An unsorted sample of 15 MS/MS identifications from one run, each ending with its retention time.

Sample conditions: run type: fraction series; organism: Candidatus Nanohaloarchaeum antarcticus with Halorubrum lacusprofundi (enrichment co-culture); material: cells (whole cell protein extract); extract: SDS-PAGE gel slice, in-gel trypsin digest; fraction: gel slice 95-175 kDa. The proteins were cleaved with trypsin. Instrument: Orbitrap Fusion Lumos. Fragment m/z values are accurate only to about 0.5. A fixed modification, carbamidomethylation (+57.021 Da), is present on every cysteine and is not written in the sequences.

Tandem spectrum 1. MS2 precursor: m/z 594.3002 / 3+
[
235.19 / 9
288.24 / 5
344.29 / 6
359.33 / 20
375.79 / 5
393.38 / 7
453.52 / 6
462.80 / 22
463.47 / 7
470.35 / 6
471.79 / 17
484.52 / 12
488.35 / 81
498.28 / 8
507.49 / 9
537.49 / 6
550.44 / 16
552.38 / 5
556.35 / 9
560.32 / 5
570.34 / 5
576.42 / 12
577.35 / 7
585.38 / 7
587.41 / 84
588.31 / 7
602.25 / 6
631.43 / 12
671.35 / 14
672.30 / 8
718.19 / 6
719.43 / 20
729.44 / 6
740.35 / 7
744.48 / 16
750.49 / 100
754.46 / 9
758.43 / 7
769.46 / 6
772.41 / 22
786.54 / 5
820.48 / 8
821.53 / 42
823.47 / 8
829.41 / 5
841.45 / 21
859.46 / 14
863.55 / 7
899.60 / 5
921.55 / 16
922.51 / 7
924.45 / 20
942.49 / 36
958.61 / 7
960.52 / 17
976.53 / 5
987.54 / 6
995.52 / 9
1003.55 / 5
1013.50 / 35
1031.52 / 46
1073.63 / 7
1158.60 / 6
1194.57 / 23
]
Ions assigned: {"288.24": "y2", "359.33": "y3", "375.79": "y6^2", "393.38": "b4", "470.35": "y4-H2O", "471.79": "b9-H2O^2", "488.35": "y4", "507.49": "b10-H2O^2", "556.35": "b5", "570.34": "y5-NH3", "587.41": "y5", "588.31": "y5+i", "671.35": "b6", "672.30": "b6+i", "744.48": "a7", "750.49": "y6", "754.46": "b7-H2O or y13-H2O^2", "772.41": "b7", "821.53": "y7", "841.45": "b8-H2O", "859.46": "b8", "942.49": "b9-H2O", "960.52": "b9", "1013.50": "b10-H2O", "1031.52": "b10", "1194.57": "b11"}
Proposed peptides:
  AIAHYDTSTAYVEALR (prob. 99%)
tR = 30.4 min

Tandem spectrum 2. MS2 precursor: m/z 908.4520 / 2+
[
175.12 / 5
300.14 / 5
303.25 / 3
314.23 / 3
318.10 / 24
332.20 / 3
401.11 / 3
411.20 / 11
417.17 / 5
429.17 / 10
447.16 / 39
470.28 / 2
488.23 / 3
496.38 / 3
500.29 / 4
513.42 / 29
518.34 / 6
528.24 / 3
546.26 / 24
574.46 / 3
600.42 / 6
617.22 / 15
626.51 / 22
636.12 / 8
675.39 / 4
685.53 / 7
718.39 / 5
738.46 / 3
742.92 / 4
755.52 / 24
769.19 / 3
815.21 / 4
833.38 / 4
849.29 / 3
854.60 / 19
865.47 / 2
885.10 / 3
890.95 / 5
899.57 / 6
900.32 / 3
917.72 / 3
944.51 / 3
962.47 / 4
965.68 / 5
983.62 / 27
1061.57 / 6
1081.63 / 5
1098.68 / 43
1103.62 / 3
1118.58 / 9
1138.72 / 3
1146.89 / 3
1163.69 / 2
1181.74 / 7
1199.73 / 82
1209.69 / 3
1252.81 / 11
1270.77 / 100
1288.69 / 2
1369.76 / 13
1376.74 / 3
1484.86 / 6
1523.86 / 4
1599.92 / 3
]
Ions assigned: {"175.12": "y1", "303.25": "y2", "314.23": "b3-H2O", "332.20": "b3", "429.17": "b4-H2O", "447.16": "b4", "496.38": "y4-NH3", "513.42": "y4", "518.34": "a5", "528.24": "b5-H2O", "546.26": "b5", "617.22": "b6", "626.51": "y5", "636.12": "y11^2", "685.53": "y12^2", "718.39": "b7", "738.46": "y6-NH3", "742.92": "y13^2", "755.52": "y6", "833.38": "b8", "854.60": "y7", "899.57": "precursor-H2O^2", "944.51": "b9-H2O", "962.47": "b9", "965.68": "y8-H2O", "983.62": "y8", "1061.57": "b10", "1081.63": "y9-NH3", "1098.68": "y9", "1181.74": "y10-H2O", "1199.73": "y10", "1252.81": "y11-H2O", "1270.77": "y11", "1369.76": "y12", "1484.86": "y13", "1599.92": "y14"}
Proposed peptides:
  (ac)-SSDDVATDEVELPIKR (prob. 99%)
tR = 32.3 min

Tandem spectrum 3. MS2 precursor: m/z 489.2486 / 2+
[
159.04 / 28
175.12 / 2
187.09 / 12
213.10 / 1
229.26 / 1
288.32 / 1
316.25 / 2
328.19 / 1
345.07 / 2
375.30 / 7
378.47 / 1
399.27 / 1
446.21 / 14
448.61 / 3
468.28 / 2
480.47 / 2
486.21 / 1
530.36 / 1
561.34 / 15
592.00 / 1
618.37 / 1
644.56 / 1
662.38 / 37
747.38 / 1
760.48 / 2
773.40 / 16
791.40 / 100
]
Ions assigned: {"159.04": "a2", "175.12": "y1", "187.09": "b2", "316.25": "b3", "375.30": "y3", "446.21": "y4", "561.34": "y5", "662.38": "y6", "773.40": "y7-H2O", "791.40": "y7"}
Proposed peptides:
  SVETDASLR (prob. 99%)
tR = 23.6 min

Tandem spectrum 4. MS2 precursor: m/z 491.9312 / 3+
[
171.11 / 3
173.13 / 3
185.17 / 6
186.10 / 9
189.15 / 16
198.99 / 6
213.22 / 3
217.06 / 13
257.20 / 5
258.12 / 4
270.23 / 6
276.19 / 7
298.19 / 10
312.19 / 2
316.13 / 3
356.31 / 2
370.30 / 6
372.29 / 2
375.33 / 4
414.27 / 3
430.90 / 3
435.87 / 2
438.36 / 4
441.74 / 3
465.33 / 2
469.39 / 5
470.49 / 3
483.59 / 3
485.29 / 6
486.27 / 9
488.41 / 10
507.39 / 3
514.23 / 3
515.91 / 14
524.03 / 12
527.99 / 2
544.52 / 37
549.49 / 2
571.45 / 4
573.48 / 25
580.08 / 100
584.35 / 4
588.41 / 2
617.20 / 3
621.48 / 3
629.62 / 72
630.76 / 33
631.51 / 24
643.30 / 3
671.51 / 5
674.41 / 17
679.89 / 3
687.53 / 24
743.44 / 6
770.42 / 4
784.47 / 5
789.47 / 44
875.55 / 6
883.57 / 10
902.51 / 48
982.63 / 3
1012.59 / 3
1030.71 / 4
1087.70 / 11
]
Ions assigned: {"189.15": "a2", "217.06": "b2", "276.19": "y2", "298.19": "b3-H2O", "316.13": "b3", "375.33": "y3", "486.27": "precursor-H2O^3", "488.41": "y4", "515.91": "y9^2", "544.52": "y10^2", "580.08": "y11^2", "629.62": "y12^2", "674.41": "y6", "679.89": "y13^2", "789.47": "y7", "902.51": "y8", "1012.59": "y9-H2O", "1030.71": "y9", "1087.70": "y10"}
Proposed peptides:
  DTVAGKIDGELVEK (prob. 99%)
tR = 28.8 min

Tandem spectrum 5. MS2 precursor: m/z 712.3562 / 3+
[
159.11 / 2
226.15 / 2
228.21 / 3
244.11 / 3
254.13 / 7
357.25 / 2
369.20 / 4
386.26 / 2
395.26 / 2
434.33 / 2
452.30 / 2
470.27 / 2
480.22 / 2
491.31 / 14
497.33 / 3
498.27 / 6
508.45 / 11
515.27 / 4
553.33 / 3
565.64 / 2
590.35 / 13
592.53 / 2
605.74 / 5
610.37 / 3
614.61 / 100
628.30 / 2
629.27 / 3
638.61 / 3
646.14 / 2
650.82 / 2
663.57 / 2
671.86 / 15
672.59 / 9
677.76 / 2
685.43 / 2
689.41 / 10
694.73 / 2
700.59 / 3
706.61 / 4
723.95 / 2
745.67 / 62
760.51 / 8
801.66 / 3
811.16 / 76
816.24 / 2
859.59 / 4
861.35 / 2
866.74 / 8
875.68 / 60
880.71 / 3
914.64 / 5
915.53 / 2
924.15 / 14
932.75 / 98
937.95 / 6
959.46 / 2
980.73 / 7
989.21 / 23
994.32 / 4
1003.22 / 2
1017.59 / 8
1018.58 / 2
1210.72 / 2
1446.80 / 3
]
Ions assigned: {"159.11": "b2", "254.13": "b3-H2O", "369.20": "b4-NH3", "386.26": "b4", "491.31": "y5", "498.27": "b5-NH3", "508.45": "y10^2", "515.27": "b5", "590.35": "y6", "614.61": "y12^2", "629.27": "b6-NH3", "671.86": "y13^2", "689.41": "y7", "706.61": "precursor-H2O^3", "745.67": "y14^2", "760.51": "y8", "811.16": "y15^2", "859.59": "y9", "875.68": "y16^2", "924.15": "y17-NH3^2", "932.75": "y17^2", "937.95": "b18^2", "989.21": "y18^2", "1446.80": "b13"}
Proposed peptides:
  GTLNEMFDPDRVAVVGATSR (prob. 99%)
tR = 34.6 min

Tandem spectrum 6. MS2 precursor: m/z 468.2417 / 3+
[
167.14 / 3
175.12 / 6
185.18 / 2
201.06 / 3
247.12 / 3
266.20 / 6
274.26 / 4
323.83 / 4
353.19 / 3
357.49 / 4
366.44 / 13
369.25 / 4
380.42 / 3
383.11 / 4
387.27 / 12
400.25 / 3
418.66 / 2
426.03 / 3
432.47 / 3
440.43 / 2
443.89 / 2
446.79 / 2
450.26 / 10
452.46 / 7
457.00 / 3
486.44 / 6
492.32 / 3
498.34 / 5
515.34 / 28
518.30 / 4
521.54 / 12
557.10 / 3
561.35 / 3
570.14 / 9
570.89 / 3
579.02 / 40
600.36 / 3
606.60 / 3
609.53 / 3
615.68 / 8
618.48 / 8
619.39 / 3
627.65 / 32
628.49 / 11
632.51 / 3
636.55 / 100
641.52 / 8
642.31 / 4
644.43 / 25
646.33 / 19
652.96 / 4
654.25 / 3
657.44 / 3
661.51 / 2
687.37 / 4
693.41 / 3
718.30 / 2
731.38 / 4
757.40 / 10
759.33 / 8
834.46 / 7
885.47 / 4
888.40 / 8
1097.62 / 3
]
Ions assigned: {"175.12": "y1", "247.12": "b2", "274.26": "y2", "323.83": "b5^2", "369.25": "y3-H2O", "387.27": "y3", "498.34": "y4-NH3", "515.34": "y4", "518.30": "b4", "521.54": "y8^2", "570.14": "y9-H2O^2 or y9-NH3^2", "579.02": "y9^2", "636.55": "y10^2", "644.43": "y5", "646.33": "b5", "757.40": "y6", "759.33": "b6", "885.47": "y7", "888.40": "b7"}
Proposed peptides:
  MDDRQIEQLVR (prob. 99%)
tR = 30.5 min

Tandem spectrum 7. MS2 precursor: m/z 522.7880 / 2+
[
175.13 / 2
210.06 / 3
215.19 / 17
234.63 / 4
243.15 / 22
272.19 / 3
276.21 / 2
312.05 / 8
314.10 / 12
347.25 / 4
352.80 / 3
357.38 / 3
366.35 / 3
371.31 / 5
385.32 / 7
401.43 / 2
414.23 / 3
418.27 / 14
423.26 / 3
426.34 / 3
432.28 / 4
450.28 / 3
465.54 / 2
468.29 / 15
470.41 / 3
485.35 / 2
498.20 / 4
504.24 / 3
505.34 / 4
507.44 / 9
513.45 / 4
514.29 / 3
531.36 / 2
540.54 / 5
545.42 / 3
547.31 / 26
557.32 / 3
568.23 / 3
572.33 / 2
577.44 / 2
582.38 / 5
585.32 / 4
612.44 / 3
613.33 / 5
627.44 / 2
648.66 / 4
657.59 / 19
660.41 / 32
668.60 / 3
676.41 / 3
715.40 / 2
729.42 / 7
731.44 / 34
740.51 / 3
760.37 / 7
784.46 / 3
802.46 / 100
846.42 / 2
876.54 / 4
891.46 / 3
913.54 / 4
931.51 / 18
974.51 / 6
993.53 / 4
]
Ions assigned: {"175.13": "y1", "215.19": "a2", "243.15": "b2", "276.21": "y2", "314.10": "b3", "347.25": "y3", "385.32": "b4", "418.27": "y4", "547.31": "y5", "627.44": "b6", "660.41": "y6", "731.44": "y7", "784.46": "y8-H2O", "802.46": "y8", "913.54": "y9-H2O", "931.51": "y9"}
Proposed peptides:
  LEAALEAATR (prob. 99%)
tR = 27.3 min

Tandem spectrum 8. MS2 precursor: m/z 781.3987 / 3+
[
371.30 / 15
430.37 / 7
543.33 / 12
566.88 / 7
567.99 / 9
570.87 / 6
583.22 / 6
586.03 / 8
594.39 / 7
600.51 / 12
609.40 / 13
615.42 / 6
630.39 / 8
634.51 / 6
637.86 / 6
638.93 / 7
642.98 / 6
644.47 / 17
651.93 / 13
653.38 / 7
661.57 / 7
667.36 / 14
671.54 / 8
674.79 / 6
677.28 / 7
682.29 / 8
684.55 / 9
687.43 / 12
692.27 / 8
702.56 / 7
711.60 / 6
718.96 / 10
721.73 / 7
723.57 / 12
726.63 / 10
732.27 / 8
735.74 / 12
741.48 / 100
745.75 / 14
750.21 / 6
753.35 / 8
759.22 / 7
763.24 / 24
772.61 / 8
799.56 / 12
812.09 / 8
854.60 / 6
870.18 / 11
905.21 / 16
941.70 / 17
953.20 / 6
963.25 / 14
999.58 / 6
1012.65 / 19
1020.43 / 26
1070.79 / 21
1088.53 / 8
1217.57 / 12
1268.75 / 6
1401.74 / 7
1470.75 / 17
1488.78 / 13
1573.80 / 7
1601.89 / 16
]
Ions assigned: {"371.30": "y7^2", "430.37": "y4", "543.33": "y5", "600.51": "b11-H2O^2", "609.40": "b11^2", "644.47": "y6", "723.57": "y7-H2O", "741.48": "y7", "812.09": "y15^2", "854.60": "y8", "905.21": "y17^2", "941.70": "y9", "1012.65": "y10", "1020.43": "y19^2", "1070.79": "y20^2", "1088.53": "b10", "1217.57": "b11", "1401.74": "b13", "1470.75": "b14-H2O", "1488.78": "b14", "1601.89": "b15"}
Proposed peptides:
  SDTDDADVLRELASLPTIASPR (prob. 99%)
tR = 40.6 min

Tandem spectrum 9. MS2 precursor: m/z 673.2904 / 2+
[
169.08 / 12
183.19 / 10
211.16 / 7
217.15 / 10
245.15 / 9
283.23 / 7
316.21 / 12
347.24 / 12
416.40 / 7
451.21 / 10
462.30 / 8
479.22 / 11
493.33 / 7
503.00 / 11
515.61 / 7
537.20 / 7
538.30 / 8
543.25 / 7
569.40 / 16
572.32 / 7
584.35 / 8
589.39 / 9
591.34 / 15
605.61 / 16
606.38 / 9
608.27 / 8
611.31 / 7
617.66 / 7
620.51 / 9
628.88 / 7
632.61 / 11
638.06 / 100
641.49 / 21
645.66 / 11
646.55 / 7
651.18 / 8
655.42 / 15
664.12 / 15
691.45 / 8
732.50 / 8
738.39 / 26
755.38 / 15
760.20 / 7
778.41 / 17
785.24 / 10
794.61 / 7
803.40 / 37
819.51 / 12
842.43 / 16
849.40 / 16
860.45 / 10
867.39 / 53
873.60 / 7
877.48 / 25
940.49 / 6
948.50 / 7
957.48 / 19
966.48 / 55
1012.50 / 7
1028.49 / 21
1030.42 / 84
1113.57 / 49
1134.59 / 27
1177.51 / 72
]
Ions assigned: {"169.08": "b2", "316.21": "b3", "347.24": "y3", "451.21": "a4", "462.30": "y4", "479.22": "b4", "589.39": "y9^2", "591.34": "y5", "608.27": "b5", "628.88": "y10-H2O^2", "638.06": "y10^2", "738.39": "y6", "755.38": "b6", "849.40": "y7-H2O", "867.39": "y7", "1012.50": "y8-H2O", "1030.42": "y8", "1177.51": "y9"}
Proposed peptides:
  APFYEM(ox)EDATR (prob. 99%)
tR = 27.1 min

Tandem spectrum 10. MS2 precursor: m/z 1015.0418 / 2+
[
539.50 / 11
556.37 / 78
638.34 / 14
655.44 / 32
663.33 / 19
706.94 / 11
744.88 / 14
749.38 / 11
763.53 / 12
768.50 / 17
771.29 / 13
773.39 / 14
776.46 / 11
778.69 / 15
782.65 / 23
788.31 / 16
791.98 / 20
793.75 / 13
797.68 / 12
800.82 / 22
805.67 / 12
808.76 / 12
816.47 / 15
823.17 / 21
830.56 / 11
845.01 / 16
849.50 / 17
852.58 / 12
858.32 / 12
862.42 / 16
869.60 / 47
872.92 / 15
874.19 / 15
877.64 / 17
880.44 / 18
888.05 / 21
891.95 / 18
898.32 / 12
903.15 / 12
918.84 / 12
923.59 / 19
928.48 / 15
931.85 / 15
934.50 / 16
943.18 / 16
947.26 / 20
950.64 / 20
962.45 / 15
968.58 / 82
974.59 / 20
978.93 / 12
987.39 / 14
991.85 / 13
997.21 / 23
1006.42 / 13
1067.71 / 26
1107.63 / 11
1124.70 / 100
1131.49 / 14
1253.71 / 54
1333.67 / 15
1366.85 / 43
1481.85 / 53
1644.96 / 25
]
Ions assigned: {"556.37": "y4", "655.44": "y5", "663.33": "b6", "768.50": "y6", "776.46": "b7", "823.17": "y14^2", "869.60": "y7", "934.50": "a9", "950.64": "y8-H2O", "962.45": "b9", "968.58": "y8", "1067.71": "y9", "1124.70": "y10", "1253.71": "y11", "1366.85": "y12", "1481.85": "y13", "1644.96": "y14"}
Proposed peptides:
  ALAEYDLEGVVTIVPFHR (prob. 99%)
tR = 38.9 min

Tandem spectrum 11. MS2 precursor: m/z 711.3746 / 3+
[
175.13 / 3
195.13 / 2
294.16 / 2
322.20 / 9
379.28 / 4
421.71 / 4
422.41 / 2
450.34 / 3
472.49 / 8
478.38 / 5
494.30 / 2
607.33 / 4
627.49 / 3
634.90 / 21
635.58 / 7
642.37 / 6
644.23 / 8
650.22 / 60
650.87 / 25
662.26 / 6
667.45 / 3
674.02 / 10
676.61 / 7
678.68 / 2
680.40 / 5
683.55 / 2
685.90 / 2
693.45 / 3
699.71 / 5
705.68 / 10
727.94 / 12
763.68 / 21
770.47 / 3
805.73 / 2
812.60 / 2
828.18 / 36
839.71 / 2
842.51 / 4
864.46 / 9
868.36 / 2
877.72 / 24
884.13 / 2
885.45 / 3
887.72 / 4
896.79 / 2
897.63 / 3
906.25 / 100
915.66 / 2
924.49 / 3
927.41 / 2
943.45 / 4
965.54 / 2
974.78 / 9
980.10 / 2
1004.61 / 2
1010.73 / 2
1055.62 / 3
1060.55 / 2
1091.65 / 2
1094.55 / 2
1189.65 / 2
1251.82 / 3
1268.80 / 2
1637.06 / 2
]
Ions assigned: {"175.13": "y1", "294.16": "a3", "322.20": "b3", "379.28": "b4", "421.71": "y7^2", "450.34": "a5", "472.49": "y8^2 or b10-H2O^2", "478.38": "b5", "607.33": "b6", "634.90": "y11^2", "650.22": "y18^3", "674.02": "y19^3", "699.71": "y12^2", "705.68": "precursor-H2O^3", "727.94": "y13^2", "763.68": "y14^2", "828.18": "y15^2", "842.51": "y7", "864.46": "b9", "877.72": "y16^2", "906.25": "y17^2", "974.78": "y18^2", "1055.62": "y9-NH3", "1060.55": "b11", "1189.65": "b12", "1268.80": "y11"}
Proposed peptides:
  LAHGVEAGEPVETPTVVRDR (prob. 99%)
tR = 26.3 min

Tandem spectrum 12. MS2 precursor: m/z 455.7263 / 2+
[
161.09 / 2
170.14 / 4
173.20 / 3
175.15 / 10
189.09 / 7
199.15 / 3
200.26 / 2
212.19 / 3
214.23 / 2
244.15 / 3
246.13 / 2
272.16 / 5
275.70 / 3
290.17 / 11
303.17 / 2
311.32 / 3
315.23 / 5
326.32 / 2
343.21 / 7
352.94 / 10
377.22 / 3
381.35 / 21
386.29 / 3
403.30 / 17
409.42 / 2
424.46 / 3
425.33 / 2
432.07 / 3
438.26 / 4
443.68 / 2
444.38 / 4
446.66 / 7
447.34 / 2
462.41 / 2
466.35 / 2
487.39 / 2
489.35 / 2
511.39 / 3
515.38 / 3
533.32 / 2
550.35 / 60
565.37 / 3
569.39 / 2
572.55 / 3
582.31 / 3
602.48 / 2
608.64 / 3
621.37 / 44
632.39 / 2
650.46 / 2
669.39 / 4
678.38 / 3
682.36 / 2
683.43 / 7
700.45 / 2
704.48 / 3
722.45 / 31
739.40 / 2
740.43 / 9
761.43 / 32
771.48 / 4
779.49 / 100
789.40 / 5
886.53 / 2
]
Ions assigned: {"161.09": "a2", "175.15": "y1", "189.09": "b2", "290.17": "b3 or y2", "343.21": "b4-H2O", "352.94": "y6-H2O^2", "381.35": "y7-H2O^2", "386.29": "y3-NH3", "403.30": "y3", "533.32": "y4-NH3", "550.35": "y4", "621.37": "y5", "704.48": "y6-H2O", "722.45": "y6", "779.49": "y7"}
Proposed peptides:
  MGTAFLDR (prob. 99%)
tR = 29.4 min

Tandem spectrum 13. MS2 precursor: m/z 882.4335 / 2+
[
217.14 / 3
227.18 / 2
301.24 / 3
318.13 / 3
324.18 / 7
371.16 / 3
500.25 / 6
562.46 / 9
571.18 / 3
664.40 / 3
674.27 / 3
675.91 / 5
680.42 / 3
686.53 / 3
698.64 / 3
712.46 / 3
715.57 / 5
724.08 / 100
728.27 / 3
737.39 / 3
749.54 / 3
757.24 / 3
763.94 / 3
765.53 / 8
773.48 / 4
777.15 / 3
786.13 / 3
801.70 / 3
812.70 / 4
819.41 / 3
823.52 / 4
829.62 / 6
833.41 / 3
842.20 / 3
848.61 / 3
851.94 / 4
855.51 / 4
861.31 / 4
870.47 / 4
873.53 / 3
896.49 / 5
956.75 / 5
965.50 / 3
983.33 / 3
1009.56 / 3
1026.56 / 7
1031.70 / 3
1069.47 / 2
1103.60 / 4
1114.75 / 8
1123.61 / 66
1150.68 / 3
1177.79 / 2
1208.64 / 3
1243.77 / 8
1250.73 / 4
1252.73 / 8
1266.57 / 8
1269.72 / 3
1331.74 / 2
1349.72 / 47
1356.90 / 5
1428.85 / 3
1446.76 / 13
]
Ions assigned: {"217.14": "b2", "318.13": "b3", "562.46": "y9^2", "664.40": "y5", "724.08": "y12^2", "765.53": "y6", "873.53": "precursor-H2O^2", "1009.56": "y8-NH3", "1026.56": "y8", "1123.61": "y9", "1252.73": "y10", "1331.74": "y11-H2O", "1349.72": "y11", "1428.85": "y12-H2O", "1446.76": "y12"}
Proposed peptides:
  TDTPPEPFNTTQFIR (prob. 99%)
tR = 34.9 min

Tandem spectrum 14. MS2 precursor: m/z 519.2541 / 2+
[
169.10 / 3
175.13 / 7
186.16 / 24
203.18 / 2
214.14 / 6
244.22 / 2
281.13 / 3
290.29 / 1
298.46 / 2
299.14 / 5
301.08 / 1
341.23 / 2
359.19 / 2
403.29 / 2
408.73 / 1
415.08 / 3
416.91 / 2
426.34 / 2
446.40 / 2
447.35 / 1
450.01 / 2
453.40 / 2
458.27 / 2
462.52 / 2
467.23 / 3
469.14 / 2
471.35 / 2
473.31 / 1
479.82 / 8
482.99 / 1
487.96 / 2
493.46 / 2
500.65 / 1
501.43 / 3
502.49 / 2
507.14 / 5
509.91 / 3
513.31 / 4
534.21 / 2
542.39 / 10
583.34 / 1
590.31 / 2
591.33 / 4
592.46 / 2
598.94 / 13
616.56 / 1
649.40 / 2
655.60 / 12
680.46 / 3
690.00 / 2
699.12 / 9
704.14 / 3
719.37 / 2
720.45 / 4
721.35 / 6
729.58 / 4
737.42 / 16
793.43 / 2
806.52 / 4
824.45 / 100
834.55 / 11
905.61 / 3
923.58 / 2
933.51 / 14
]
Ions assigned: {"175.13": "y1", "186.16": "a2", "214.14": "b2", "403.29": "y3", "680.46": "y5", "737.42": "y6", "806.52": "y7-H2O", "824.45": "y7", "905.61": "y8-H2O"}
Proposed peptides:
  NVSGYNLDR (prob. 99%)
tR = 25.0 min

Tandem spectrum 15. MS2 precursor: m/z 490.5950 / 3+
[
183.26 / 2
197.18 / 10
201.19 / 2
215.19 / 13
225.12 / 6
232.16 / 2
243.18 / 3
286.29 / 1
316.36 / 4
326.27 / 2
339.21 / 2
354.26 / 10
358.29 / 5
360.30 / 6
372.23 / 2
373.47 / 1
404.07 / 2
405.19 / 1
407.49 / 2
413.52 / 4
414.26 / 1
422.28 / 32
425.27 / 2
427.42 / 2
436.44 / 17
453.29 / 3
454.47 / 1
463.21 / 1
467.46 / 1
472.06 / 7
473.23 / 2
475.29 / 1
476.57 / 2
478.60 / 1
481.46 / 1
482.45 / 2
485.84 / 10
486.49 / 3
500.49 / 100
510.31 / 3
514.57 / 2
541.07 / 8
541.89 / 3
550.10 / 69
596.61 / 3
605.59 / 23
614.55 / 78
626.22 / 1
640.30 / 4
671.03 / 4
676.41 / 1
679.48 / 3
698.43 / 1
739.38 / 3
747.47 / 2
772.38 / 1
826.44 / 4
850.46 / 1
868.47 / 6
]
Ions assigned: {"215.19": "a2", "225.12": "b2-H2O", "243.18": "b2", "316.36": "y5^2", "360.30": "y3", "372.23": "b3", "422.28": "y7^2", "453.29": "b4-H2O", "500.49": "y9^2", "510.31": "b5-H2O", "541.07": "y10-H2O^2", "550.10": "y10^2", "605.59": "y11-H2O^2", "614.55": "y11^2", "671.03": "y12^2"}
Proposed peptides:
  EIEVGVPDRDGRK (prob. 99%)
tR = 24.2 min